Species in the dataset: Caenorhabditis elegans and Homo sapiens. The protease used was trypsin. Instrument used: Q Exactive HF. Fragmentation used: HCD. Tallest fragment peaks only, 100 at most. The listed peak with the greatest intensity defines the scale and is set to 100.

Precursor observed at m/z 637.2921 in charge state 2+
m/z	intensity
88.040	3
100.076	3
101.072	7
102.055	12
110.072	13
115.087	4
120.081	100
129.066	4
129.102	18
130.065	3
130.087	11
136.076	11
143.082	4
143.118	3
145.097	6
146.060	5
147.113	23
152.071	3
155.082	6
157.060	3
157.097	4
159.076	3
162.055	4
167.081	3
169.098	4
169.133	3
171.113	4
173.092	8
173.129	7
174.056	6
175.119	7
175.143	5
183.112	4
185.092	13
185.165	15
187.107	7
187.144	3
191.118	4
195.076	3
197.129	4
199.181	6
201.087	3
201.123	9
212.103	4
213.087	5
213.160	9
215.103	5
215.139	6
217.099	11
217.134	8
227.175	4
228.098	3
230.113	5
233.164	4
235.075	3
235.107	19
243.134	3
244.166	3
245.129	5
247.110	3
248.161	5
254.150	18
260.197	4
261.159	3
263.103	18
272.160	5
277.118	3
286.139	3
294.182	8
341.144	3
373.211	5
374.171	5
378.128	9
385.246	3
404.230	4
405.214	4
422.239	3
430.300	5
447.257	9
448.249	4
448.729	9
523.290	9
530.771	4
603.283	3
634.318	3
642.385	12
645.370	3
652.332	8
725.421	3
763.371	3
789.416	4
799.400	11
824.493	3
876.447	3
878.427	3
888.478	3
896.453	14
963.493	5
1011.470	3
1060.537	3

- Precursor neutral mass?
  Multiplying (m/z − 1.00728) by 2 gives a neutral mass of 1272.570 Da.

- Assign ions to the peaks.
  147.113 y1; 294.182 y2; 422.239 y3; 523.290 y4; 652.332 y5; 799.400 y6; 896.453 y7; 448.729 y7^2+; 1011.470 y8; 263.103 b2; 378.128 b3; 129.102 y1-H2O; 130.087 y1-NH3; 404.230 y3-H2O; 405.214 y3-NH3; 634.318 y5-H2O; 235.107 a2; 374.171 internal-PFE; 88.040 Imm-D; 101.072 Imm-Q; 102.055 Imm-E; 120.081 Imm-F

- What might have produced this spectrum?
  FDDPFETQFK
Confidence: 99%
Other possibilities: n/a

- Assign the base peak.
  Ion Imm-F is the peak at m/z 120.081: the immonium ion of phenylalanine.

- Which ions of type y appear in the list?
  y1, y2, y3, y4, y5, y6, y7 and y8.

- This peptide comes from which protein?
  Uncharacterized protein mtre-1 (mtre-1, Q09347, Caenorhabditis elegans), residues 133 to 142.